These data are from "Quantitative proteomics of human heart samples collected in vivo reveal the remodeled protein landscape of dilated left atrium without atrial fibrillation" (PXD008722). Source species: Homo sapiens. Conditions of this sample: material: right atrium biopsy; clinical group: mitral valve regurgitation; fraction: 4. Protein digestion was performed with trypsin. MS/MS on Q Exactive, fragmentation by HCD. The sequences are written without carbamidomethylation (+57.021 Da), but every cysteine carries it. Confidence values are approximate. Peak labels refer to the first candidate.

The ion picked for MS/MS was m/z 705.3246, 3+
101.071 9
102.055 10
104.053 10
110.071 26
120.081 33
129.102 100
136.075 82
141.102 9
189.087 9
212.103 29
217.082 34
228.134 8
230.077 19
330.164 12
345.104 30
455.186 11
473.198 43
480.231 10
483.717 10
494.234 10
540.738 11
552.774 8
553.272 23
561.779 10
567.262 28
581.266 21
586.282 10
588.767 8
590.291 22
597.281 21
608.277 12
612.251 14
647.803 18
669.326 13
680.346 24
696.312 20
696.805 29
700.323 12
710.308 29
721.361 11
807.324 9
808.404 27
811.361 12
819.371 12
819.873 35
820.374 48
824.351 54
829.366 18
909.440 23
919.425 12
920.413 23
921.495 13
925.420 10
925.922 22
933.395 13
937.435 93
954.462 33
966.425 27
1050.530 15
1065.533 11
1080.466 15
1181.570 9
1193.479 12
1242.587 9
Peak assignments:
- y5, 567.262
- y7, 808.404
- Imm-H, 110.071
- y6, 680.346
- y9, 1050.530
- b8, 933.395
- y8, 921.495
- b10, 1193.479
- Imm-E, 102.055
- Imm-M, 104.053
- y4, 480.231
- y10, 1181.570
- Imm-Q, 101.071
Likeliest peptide: KM(+15.99)EGDLNEMEIQLSHAN(-17.03)R
Certainty: speculative
Close rivals: n/a